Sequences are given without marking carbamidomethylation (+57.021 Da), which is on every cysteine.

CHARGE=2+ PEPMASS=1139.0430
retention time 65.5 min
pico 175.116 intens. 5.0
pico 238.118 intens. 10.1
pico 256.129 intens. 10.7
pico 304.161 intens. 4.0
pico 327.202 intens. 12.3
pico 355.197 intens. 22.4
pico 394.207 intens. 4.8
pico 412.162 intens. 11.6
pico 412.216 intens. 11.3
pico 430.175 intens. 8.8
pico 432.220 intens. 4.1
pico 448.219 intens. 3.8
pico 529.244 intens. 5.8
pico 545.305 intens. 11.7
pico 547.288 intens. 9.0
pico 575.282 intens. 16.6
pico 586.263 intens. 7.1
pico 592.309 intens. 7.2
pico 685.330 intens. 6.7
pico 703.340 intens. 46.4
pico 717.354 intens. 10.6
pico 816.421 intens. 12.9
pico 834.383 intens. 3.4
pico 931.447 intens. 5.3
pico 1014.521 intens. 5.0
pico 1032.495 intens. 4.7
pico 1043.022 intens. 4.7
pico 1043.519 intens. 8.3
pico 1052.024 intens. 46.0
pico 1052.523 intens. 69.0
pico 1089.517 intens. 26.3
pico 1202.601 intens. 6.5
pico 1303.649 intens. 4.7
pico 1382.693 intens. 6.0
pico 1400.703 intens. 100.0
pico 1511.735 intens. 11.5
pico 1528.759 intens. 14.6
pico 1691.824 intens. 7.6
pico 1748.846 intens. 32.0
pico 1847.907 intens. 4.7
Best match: [+43.0058]-MPSAVGYQPTLGTDVGDLQER
Conf.: fairly high, 85%
Formula: C96H153N27O35S | Mass error: -1.3 ppm | Intensity explained: 84% | Backbone bonds with an ion: 17 of 20 | Protein's organism: Synechocystis sp. | Measured neutral mass: 2276.071 Da
Peaks accounted for:
mz,ion
175.116,y1
304.161,y2
432.220,y3
545.305,y4
717.354,y6
816.421,y7
931.447,y8
1032.495,y9
1089.517,y10
1202.601,y11
1303.649,y12
1400.703,y13
1528.759,y14
1691.824,y15
1748.846,y16
1847.907,y17
1052.024,y20^2
430.175,b4
529.244,b5
586.263,b6
1382.693,y13-H2O
1511.735,y14-NH3
1043.022,y20-H2O^2
412.162,b4-H2O
238.118,int. PSA-H2O
256.129,int. PSA
355.197,int. PSAV
412.216,int. PSAVG
448.219,int. VGYQ
575.282,int. PSAVGY
1043.519,y20-H2O^2 isotope
1052.523,y20^2 isotope

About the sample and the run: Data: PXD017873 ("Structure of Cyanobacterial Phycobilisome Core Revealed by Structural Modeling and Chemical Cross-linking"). This one is from Synechocystis sp. PCC 6803 substr. GT-S. Sample details: treatment: BS3 chemical cross-linking. Proteins were subjected to digestion with trypsin. The measurements were made on Q Exactive HF.